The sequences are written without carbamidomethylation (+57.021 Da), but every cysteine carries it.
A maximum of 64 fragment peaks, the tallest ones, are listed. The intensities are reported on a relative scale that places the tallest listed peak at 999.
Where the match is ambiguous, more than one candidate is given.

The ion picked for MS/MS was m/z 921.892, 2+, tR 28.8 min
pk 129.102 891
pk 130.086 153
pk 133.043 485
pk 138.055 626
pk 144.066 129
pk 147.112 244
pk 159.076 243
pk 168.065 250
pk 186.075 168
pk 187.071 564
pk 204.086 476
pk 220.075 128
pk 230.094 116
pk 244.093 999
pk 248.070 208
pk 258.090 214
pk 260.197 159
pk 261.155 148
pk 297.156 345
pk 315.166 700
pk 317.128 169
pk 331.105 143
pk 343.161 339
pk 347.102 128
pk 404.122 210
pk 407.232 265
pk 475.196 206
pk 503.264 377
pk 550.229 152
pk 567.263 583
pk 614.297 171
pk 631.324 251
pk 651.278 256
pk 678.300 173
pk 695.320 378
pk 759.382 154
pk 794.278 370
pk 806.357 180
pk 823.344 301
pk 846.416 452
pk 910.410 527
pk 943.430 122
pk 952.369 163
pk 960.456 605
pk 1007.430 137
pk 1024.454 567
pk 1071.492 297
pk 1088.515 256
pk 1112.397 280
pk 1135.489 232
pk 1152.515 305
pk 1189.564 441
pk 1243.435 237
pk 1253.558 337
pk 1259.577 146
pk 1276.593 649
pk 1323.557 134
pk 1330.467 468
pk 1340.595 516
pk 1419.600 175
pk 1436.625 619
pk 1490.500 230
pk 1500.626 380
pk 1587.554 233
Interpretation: GEGVCSTQNSQQCM(ox)LK (very high)
Modifications: oxidation on M14 | Elemental formula: C70H119N23O29S3 | Calculated monoisotopic mass: 1841.7706 Da | Explained intensity: 65% | Bond coverage: 13 of 15 | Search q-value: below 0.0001 | Source protein: Acrosomal vesicle protein 1 (ACRV1, A0AC11C2Z7) | Taxon: Ovis aries | Stretches of unproven order: G1-E2, S10-Q11
Ions assigned:
pk 129.102 891 <y1-H2O+>
pk 130.086 153 <y1-NH3+>
pk 133.043 485 <Imm-C(cam)>
pk 138.055 626 <none>
pk 144.066 129 <none>
pk 147.112 244 <y1+>
pk 159.076 243 <a2+>
pk 168.065 250 <none>
pk 186.075 168 <none>
pk 187.071 564 <b2+>
pk 204.086 476 <none>
pk 220.075 128 <none>
pk 230.094 116 <none>
pk 244.093 999 <b3+>
pk 248.070 208 <none>
pk 258.090 214 <none>
pk 260.197 159 <y2+>
pk 261.155 148 <none>
pk 297.156 345 <none>
pk 315.166 700 <a4+>
pk 317.128 169 <internal-GVC>
pk 331.105 143 <none>
pk 343.161 339 <b4+>
pk 347.102 128 <none>
pk 404.122 210 <none>
pk 407.232 265 <y3+>
pk 475.196 206 <none>
pk 503.264 377 <y4-CH4SO+>
pk 550.229 152 <none>
pk 567.263 583 <y4+>
pk 614.297 171 <none>
pk 631.324 251 <y5-CH4SO+>
pk 651.278 256 <none>
pk 678.300 173 <y5-NH3+>
pk 695.320 378 <y5+>
pk 759.382 154 <y6-CH4SO+>
pk 794.278 370 <none>
pk 806.357 180 <y6-NH3+>
pk 823.344 301 <none>
pk 846.416 452 <y7-CH4SO+>
pk 910.410 527 <y7+>
pk 943.430 122 <none>
pk 952.369 163 <none>
pk 960.456 605 <y8-CH4SO+>
pk 1007.430 137 <y8-NH3+>
pk 1024.454 567 <y8+>
pk 1071.492 297 <none>
pk 1088.515 256 <y9-CH4SO+>
pk 1112.397 280 <none>
pk 1135.489 232 <y9-NH3+>
pk 1152.515 305 <y9+>
pk 1189.564 441 <y10-CH4SO+>
pk 1243.435 237 <none>
pk 1253.558 337 <y10+>
pk 1259.577 146 <none>
pk 1276.593 649 <y11-CH4SO+>
pk 1323.557 134 <y11-NH3+>
pk 1330.467 468 <none>
pk 1340.595 516 <y11+>
pk 1419.600 175 <none>
pk 1436.625 619 <y12-CH4SO+>
pk 1490.500 230 <none>
pk 1500.626 380 <y12+>
pk 1587.554 233 <none>

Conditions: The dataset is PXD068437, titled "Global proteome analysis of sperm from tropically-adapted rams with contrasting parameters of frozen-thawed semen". The sample originates from Ovis aries. Washed sperm lysed in urea buffer, acetone-precipitated, reduced with DTT, alkylated with iodoacetamide, trypsin digested, C18 desalted; nano-UHPLC C18 with 170 min gradient, Q Exactive Plus, positive-mode DDA top-20 HCD, technical duplicates. Sample details: strain: hair sheep. Proteins were cut into peptides with trypsin. Instrument | Q Exactive Plus.